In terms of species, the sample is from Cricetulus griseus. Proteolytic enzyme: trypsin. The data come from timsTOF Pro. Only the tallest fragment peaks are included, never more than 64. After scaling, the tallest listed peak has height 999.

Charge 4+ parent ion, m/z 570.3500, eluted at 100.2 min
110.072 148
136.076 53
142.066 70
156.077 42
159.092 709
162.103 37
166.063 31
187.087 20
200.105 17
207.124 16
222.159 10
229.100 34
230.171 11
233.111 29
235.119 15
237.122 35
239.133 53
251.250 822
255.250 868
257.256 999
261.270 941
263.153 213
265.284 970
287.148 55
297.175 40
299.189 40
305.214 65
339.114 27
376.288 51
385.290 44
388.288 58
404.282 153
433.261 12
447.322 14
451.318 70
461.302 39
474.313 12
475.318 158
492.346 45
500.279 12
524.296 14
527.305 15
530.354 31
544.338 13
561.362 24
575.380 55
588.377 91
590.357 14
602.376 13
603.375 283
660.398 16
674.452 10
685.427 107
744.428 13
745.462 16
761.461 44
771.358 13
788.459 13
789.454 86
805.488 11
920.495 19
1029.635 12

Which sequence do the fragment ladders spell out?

At charge 4+, a precursor m/z of 570.3500 gives a neutral mass of 2277.371 Da.

y series (read from the C-terminus; start 19.018, water plus a proton):
y1 451.318: +432.300 = K(+304.21)
y2 588.377: +137.059 = H
y3 685.427: +97.050 = P
Last y ion to whole peptide (MH+): 1592.95 = an unread stretch

The b series is read from the N-terminus and starts from a proton (1.007):
b1 404.282: +403.275 = V with the terminal +304.21
b2 475.318: +71.036 = A
b3 603.375: +128.057 = Q
b4 789.454: +186.079 = W
b5 920.495: +131.041 = M

b 920.495 plus y 685.427 differs from the neutral mass plus two protons by 673.46 = an unread stretch

From these steps alone: (tmtpro)-VAQWM[673.46 Da]PHK(tmtpro).

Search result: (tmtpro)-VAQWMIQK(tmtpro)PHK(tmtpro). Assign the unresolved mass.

The gap of 673.46 is IQK(tmtpro), calculated 673.445.
Its calculated mass is 2277.360 Da, and the precursor gives 2277.371.

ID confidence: confident, 99%
Fragment ions: 110.072 -> Imm-H | 159.092 -> Imm-W | 305.214 -> intact tag | 376.288 -> a1 | 404.282 -> b1 | 447.322 -> a2 | 451.318 -> y1 | 475.318 -> b2 | 575.380 -> a3 | 588.377 -> y2 | 603.375 -> b3 | 674.452 -> internal IQK(tmtpro) | 685.427 -> y3 | 745.462 -> y7 2+ | 761.461 -> a4 | 788.459 -> b8-H2O 2+ | 789.454 -> b4 | 805.488 -> internal MIQK(tmtpro) | 920.495 -> b5